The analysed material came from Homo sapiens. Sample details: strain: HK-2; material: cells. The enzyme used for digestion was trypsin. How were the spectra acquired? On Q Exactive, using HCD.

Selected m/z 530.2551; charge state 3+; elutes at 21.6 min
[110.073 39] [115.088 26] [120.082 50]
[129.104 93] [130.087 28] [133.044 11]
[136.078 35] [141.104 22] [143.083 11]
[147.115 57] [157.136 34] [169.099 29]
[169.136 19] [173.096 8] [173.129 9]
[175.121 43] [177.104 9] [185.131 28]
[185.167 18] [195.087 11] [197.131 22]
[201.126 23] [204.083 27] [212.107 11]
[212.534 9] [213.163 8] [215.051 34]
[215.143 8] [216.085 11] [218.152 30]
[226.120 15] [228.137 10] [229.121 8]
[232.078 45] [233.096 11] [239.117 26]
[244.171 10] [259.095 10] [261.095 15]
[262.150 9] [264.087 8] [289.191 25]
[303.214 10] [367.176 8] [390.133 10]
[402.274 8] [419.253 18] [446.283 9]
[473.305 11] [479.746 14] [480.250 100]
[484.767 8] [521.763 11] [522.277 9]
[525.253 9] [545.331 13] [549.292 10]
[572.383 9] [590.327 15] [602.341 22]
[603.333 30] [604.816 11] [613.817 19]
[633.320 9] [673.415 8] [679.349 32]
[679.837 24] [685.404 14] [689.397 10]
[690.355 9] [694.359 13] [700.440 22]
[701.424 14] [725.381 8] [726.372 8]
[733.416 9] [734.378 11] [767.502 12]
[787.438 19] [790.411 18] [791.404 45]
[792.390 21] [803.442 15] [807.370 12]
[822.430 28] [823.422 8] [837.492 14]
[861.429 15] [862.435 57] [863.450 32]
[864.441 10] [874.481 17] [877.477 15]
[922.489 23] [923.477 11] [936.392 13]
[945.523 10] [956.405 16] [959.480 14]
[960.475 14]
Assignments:
110.07: H immonium
129.10: y1-H2O
130.09: y1-NH3
133.04: C(cam) immonium
147.12: y1
201.13: y2-NH3
204.08: a2
218.15: y2
232.08: b2
289.19: y3
390.13: int(MEE)
402.27: y4
419.25: y8(2+)
473.31: y5
484.77: y9(2+)
549.29: y10(2+)
572.38: y6
604.82: y11-H2O(2+)
613.82: y11(2+)
679.35: y12(2+)
700.44: y7
837.49: y8
Best match: AC[Carbamidomethyl]MEEMHQVAIAAK
Assignment confidence: 0.99
Lower-ranked matches: none
Modifications: carbamidomethylation on C2
Formula: C65H109N19O21S3
Error: +14.3 ppm
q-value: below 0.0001
Taxon: Homo sapiens